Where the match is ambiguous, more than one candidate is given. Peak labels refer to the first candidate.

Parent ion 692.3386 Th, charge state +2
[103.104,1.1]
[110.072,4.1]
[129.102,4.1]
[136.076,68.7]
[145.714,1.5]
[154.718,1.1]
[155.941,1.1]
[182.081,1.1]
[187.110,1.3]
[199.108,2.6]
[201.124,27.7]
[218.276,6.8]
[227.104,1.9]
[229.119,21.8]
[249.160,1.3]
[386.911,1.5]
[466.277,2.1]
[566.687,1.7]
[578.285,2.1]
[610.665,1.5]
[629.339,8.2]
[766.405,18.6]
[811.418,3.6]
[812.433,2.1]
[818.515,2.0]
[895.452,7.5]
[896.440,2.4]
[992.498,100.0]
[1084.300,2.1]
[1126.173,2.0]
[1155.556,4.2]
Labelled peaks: 182.081 [y1] | 466.277 [y3] | 629.339 [y4] | 766.405 [y5] | 895.452 [y6] | 992.498 [y7] | 1155.556 [y8] | 578.285 [y8 2+] | 229.119 [b2] | 201.124 [a2] | 199.108 [PE-CO internal] | 227.104 [PE internal] | 811.418 [PEHYRK internal] | 110.072 [imm. H] | 136.076 [imm. Y]
Likeliest peptide: DLYPEHYRKY - 99%
Modifications: none
Elemental formula: C65H90N16O18
Intensity explained: 89%
Bonds covered: 7 of 9
Measured neutral mass: 1382.663 Da
Order not fixed by the main ion series: D1-L2, R8-K9

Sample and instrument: organism=Homo sapiens. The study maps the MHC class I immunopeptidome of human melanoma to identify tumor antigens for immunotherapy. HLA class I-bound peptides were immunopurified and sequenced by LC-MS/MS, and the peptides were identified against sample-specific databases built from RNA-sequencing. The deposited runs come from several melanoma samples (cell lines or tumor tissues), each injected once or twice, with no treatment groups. Conditions of this sample: extract: MHC class I immunoprecipitated peptides. Take into account that no protease digestion was applied to these peptides. Measurements were performed with orbitrap as the instrument.